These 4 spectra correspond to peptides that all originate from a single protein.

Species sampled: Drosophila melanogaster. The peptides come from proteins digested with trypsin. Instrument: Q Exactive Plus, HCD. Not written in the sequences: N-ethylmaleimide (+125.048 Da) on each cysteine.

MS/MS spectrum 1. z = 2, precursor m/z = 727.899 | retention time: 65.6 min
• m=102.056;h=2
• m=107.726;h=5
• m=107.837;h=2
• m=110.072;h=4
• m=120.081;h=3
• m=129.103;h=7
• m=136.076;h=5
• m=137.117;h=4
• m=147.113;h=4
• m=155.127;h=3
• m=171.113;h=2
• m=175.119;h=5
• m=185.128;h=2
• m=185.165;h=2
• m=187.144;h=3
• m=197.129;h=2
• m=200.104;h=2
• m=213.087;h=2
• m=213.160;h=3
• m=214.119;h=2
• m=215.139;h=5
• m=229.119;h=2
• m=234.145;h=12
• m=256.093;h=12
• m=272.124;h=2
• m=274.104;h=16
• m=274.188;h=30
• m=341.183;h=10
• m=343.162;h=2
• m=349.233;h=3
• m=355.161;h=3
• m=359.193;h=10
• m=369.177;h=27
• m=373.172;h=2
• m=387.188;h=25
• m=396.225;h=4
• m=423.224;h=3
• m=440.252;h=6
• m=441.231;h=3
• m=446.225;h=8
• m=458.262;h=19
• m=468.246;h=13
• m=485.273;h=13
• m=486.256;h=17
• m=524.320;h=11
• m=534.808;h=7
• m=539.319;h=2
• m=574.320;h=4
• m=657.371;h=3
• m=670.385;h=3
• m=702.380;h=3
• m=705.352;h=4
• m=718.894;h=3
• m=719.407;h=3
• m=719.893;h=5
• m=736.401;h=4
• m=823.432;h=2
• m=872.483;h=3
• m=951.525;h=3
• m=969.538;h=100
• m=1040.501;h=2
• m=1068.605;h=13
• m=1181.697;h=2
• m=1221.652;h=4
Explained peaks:
147.11: y1
234.15: y2
446.23: y4
574.32: y5
702.38: y6
872.48: y8
969.54: y9
485.27: y9++
1068.61: y10
534.81: y10++
1181.70: y11
670.39: y13++
274.10: b3
387.19: b4
486.26: b5
1221.65: b12
129.10: y1-H2O
951.53: y9-H2O
256.09: b3-H2O
369.18: b4-H2O
468.25: b5-H2O
359.19: a4
458.26: a5
718.89: parent-H2O++
171.11: internal GL
185.17: internal IV-CO
187.14: internal TI-CO
197.13: internal VP
213.09: internal PD
213.16: internal IV
215.14: internal TI
341.18: internal KPD
396.23: internal PGLQ
524.32: internal PGLQK
Sequence: N(+0.98)GTIVPGLQKPDSK [very high, 99%]

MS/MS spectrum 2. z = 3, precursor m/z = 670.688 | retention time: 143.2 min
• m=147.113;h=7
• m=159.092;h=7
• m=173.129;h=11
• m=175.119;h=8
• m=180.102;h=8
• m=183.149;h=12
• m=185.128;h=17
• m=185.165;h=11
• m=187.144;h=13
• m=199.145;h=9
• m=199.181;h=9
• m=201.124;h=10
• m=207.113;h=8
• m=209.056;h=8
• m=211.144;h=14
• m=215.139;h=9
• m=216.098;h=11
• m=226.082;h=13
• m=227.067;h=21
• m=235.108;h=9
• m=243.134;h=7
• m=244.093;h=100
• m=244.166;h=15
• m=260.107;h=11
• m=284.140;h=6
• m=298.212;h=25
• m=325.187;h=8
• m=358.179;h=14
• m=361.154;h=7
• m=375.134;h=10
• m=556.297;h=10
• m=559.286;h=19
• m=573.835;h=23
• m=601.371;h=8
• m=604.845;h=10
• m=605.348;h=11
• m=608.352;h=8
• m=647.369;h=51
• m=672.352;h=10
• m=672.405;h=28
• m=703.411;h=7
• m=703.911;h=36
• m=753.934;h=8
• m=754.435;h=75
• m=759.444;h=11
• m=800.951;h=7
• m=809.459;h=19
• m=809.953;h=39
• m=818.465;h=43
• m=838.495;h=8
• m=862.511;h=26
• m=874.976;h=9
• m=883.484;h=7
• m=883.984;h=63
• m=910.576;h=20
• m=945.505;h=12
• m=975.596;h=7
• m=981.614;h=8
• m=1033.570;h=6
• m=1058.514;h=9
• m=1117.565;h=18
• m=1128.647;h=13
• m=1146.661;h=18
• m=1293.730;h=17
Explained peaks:
185.13: y1
298.21: y2
556.30: y4
862.51: y7
975.60: y8
1146.66: y10
573.84: y10++
1293.73: y11
647.37: y11++
703.91: y12++
754.44: y13++
818.47: y14++
883.98: y15++
244.09: b2
375.13: b3
1128.65: y10-H2O
809.46: y14-H2O++
809.95: y14-NH3++
874.98: y15-H2O++
226.08: b2-H2O
227.07: b2-NH3
216.10: a2
187.14: internal TL-CO
215.14: internal TL
243.13: internal IE
260.11: internal QM
361.15: internal MQT
Sequence: DQMQTLFGNIGK(+8.01)IEEIR(+10.01) [very high, 99%]

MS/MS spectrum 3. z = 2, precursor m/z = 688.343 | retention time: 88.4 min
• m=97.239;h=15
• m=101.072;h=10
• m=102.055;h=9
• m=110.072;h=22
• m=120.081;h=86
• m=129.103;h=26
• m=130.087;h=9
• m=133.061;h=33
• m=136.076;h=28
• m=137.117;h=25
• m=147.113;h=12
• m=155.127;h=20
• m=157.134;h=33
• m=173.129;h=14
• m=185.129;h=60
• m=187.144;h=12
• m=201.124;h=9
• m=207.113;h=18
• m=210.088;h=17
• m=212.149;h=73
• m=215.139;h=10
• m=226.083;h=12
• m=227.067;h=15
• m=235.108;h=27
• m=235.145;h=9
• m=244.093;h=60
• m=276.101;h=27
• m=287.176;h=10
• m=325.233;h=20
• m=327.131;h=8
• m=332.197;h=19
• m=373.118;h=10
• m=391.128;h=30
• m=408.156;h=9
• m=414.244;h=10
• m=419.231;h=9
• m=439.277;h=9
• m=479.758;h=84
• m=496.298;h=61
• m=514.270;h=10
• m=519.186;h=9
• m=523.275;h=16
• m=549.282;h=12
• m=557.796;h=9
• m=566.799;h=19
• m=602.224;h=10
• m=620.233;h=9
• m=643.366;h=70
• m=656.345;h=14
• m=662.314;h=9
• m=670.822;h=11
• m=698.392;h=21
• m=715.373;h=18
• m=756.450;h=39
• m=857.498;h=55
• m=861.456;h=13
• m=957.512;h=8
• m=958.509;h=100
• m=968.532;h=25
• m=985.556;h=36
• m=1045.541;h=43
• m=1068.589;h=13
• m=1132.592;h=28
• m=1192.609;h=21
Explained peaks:
155.13: y1
212.15: y2
325.23: y3
439.28: y4
496.30: y5
643.37: y6
756.45: y7
857.50: y8
985.56: y9
1132.59: y10
566.80: y10++
244.09: b2
391.13: b3
519.19: b4
620.23: b5
137.12: y1-H2O
968.53: y9-NH3
1068.59: y10-CH4SO
557.80: y10-H2O++
226.08: b2-H2O
227.07: b2-NH3
327.13: b3-CH4SO
373.12: b3-H2O
602.22: b5-H2O
656.35: parent-CH4SO++
187.14: internal TL-CO
215.14: internal TL
276.10: internal QM(+15.99)
419.23: internal TLFG
101.07: Q immonium
120.08: F immonium
Sequence: DQM(+15.99)QTLFGNIGK(+8.01) [very high, 99%]

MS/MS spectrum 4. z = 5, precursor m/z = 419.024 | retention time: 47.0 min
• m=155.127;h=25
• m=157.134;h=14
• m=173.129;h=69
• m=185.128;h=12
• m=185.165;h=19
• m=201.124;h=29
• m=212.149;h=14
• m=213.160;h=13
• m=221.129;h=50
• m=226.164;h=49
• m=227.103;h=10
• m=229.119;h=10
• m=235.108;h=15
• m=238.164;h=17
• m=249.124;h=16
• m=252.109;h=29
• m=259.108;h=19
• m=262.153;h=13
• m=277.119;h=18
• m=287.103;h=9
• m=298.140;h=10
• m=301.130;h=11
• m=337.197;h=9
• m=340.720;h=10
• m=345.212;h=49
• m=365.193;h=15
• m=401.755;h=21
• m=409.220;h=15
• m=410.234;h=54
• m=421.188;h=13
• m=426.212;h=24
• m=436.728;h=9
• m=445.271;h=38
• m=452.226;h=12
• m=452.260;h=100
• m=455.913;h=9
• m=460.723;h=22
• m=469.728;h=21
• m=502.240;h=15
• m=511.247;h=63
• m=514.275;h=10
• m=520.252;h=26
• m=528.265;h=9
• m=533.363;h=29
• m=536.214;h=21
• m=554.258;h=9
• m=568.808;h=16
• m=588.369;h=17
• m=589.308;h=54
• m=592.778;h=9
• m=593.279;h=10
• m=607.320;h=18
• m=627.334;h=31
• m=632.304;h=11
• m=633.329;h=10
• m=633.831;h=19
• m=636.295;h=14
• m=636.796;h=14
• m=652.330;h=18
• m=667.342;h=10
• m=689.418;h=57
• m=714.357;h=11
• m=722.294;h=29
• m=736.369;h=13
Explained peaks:
155.13: y1
226.16: y2
452.26: y4
588.37: y5
689.42: y6
345.21: y6++
401.76: y7++
445.27: y8++
514.28: y13+++
252.11: b3
365.19: b4
452.23: b5
714.36: b7
426.21: b8++
469.73: b9++
520.25: b10++
337.20: y3-H2O
568.81: y10-NH3++
460.72: b9-H2O++
511.25: b10-H2O++
592.78: b11-H2O++
636.30: b12-H2O++
173.13: internal LS-CO
201.12: internal LS
227.10: internal PE
238.16: internal TK(+8.01)
298.14: internal PEA
301.13: internal YH
593.28: b11-H2O++ isotope
636.80: b12-H2O++ isotope
Sequence: GGHLSVYHSTYSITK(+8.01)PEAK(+8.01) [very high, 99%]

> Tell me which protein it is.
Splicing factor SRp54 (Srp54, O61646).

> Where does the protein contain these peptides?
DQMQTLFGNIGK (22-33), DQMQTLFGNIGKIEEIR (22-38), NGTIVPGLQKPDSK (101-114), GGHLSVYHSTYSITKPEAK (227-245).

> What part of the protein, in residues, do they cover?
The coverage comes to 50 of 513 residues, or 10%.